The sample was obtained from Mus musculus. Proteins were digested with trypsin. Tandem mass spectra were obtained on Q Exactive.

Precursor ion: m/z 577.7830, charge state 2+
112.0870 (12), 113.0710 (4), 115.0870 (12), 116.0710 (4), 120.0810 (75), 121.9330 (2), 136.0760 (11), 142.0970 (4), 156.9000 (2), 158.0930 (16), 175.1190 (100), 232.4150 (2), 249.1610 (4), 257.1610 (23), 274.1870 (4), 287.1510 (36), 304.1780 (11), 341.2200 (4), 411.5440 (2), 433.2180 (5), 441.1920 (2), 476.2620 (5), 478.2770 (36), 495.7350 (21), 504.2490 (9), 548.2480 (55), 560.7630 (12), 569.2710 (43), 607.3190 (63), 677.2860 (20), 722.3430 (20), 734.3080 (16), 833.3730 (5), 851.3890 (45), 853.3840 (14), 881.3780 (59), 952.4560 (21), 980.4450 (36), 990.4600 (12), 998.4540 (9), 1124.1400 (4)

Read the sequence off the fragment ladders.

Precursor at m/z 577.7830 and 2+, hence neutral mass 1153.551 Da.

From the C-terminus, the y series, with water plus one proton (19.018) as its origin:
y1 175.1190: +156.1012 = R
y2 274.1870: +99.0680 = V
y4 478.2770: +204.0900 = tentatively F + G, order unknown
y5 607.3190: +129.0420 = E
y6 722.3430: +115.0240 = D
y7 851.3890: +129.0460 = E
Remaining mass between the last y ion and MH+: 303.17 = tentatively F + R, order unknown

Start at 1.007 (a proton) and follow the b series from the N-terminus:
b2 304.1780: +303.1707 = tentatively F + R, order unknown
b3 433.2180: +129.0400 = E
b4 548.2480: +115.0300 = D
b5 677.2860: +129.0380 = E
b6 734.3080: +57.0220 = G
b7 881.3780: +147.0700 = F
b8 980.4450: +99.0670 = V
What is left from the last b ion to MH+ less water: 156.10 = R

Result: <303.1707>EDEGFVR, incomplete where a mass is shown.

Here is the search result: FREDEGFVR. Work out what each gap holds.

Gap 303.1707 -> FR (303.170)
Its calculated mass is 1153.552 Da, and the precursor gives 1153.551.

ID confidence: confident, 99%
Explained peaks:
m/z 112.0870: immonium R-17
m/z 120.0810: immonium F
m/z 158.0930: y1-17
m/z 175.1190: y1
m/z 257.1610: y2-17
m/z 274.1870: y2
m/z 287.1510: b2-17
m/z 304.1780: b2
m/z 433.2180: b3
m/z 441.1920: b7(2+)
m/z 478.2770: y4
m/z 495.7350: y8-17(2+)
m/z 504.2490: y8(2+)
m/z 548.2480: b4
m/z 569.2710: parent-17(2+)
m/z 607.3190: y5
m/z 677.2860: b5
m/z 722.3430: y6
m/z 734.3080: b6
m/z 833.3730: y7-18
m/z 851.3890: y7
m/z 853.3840: a7
m/z 881.3780: b7
m/z 952.4560: a8
m/z 980.4450: b8
m/z 990.4600: y8-17